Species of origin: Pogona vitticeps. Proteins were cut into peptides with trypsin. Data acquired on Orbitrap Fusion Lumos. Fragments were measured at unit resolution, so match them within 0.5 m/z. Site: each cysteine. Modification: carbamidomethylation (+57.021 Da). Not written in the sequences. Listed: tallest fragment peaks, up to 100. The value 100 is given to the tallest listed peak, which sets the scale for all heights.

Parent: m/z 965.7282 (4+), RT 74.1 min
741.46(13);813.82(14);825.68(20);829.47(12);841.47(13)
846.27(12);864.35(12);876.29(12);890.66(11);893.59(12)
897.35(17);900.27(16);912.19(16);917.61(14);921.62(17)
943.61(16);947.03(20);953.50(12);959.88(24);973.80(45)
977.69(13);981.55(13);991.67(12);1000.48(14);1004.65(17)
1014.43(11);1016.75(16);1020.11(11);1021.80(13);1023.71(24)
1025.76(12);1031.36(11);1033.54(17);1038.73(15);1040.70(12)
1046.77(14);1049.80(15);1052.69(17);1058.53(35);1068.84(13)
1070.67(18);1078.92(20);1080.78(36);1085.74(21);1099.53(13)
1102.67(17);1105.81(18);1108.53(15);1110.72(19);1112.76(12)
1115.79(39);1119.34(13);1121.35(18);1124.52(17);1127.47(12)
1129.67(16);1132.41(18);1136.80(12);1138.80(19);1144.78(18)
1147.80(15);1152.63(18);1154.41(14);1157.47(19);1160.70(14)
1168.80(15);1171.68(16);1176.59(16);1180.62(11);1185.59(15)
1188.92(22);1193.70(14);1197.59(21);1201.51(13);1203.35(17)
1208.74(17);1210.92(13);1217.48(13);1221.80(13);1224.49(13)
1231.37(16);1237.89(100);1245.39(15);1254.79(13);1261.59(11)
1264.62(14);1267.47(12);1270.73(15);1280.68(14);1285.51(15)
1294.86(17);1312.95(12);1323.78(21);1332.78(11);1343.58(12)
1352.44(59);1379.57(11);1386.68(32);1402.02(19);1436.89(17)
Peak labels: y18++ = 973.80, y21++ +ANV = 1115.79, y23++ +PF = 1237.89, y25++ +GD = 1323.78, y26++ +G = 1352.44, b7 = 829.47, b9 +TQ = 1058.53, b10 +V = 1157.47, b13 +GGD = 1386.68
Shortlist:
- EVRVEESTQVGGDPFANVFGDFLGRESLGSFGSITR 90%
Modified residues: none; Formula: C169H259N47O57; Precursor error: +0.6 ppm; Bonds covered: 7 of 35; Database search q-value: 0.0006; Protein's organism: Pogona vitticeps; Order taken from the database: E1-S7, T8-Q9, G12-D13, P14-F15, A16-V18, F19-R36